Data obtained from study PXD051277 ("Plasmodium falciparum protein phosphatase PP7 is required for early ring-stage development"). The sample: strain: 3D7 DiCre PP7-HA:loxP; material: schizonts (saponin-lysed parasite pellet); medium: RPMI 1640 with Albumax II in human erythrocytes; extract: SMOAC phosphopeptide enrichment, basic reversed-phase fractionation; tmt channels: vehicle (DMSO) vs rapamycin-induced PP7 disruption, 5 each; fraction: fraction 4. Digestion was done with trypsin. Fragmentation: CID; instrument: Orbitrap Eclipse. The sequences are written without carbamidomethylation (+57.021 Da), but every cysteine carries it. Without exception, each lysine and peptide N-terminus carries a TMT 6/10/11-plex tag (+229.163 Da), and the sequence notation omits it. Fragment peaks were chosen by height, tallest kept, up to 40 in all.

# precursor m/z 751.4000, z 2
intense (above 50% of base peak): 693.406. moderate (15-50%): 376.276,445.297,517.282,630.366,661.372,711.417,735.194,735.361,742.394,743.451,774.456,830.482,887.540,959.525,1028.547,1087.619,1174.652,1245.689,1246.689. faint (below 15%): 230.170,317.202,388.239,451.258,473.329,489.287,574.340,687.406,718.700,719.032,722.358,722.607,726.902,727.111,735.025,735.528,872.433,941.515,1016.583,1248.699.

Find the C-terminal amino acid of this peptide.
Lysine [K].

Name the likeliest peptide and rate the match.
1. SAEILSES(ph)K, probability 0.99

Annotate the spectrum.
230.170  tag ion
317.202  b1
376.276  y1
388.239  b2
445.297  y2-H3PO4
489.287  a3
517.282  b3
574.340  y3-H3PO4
630.366  b4
661.372  y4-H3PO4
742.394  precursor-H2O(2+)
743.451  b5
774.456  y5-H3PO4
830.482  b6
872.433  y5
887.540  y6-H3PO4
941.515  b7-H2O
959.525  b7
1016.583  y7-H3PO4
1028.547  b8-H3PO4
1087.619  y8-H3PO4

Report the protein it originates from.
Uncharacterized protein (PF3D7_0932000, C0H583), residues 30 to 38.

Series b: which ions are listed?
b1, b2, b3, b4, b5, b6 and b7.

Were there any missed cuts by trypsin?
No site was missed.